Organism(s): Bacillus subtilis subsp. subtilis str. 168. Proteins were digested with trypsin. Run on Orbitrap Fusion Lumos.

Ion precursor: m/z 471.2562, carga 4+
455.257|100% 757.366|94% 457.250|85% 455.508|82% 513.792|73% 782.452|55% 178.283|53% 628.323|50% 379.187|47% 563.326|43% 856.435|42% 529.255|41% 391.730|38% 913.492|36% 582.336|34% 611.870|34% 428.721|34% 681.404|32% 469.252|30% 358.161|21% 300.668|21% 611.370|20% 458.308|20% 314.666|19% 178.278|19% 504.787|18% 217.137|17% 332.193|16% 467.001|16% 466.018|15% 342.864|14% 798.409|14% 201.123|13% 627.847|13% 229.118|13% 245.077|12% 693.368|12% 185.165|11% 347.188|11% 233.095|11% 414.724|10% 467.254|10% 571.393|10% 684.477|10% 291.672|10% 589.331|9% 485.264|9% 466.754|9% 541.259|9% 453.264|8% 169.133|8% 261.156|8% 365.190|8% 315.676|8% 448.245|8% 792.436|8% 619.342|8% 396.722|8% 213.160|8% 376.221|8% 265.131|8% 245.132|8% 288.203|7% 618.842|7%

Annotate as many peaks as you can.
261.156 y3, 332.193 y4, 469.252 y5, 582.336 y6, 291.672 y6++, 681.404 y7, 782.452 y8, 391.730 y8++, 913.492 y9, 457.250 y9++, 513.792 y10++, 342.864 y10+++, 563.326 y11++, 627.847 y12++, 529.255 b5, 265.131 b5++, 628.323 b6, 314.666 b6++, 757.366 b7, 379.187 b7++, 856.435 b8, 428.721 b8++, 485.264 b9++, 448.245 y9-H2O++, 504.787 y10-H2O++, 618.842 y12-H2O++, 693.368 b7-CH4SO, 792.436 b8-CH4SO, 455.257 prec-CH4SO++++, 466.754 prec-H2O++++, 467.001 prec-NH3++++, 185.165 internal VI-CO, 201.123 internal TV, 213.160 internal VI, 217.137 internal IM-CO, 229.118 internal VE, 233.095 internal MT, 245.132 internal IM, 455.508 prec-CH4SO++++ iso1, 467.254 prec-NH3++++ iso1, 619.342 y12-H2O++ iso1

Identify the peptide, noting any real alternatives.
* M[+15.9949]GRPAVEVIMTVLHAGGK - very high

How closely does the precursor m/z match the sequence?
With a calculated m/z of 471.2564, the error comes to -0.4 ppm.

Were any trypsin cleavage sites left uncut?
None present.

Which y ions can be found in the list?
y3, y4, y5, y6, y7, y8, y9, y10, y11 and y12.

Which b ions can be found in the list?
b5, b6, b7, b8 and b9.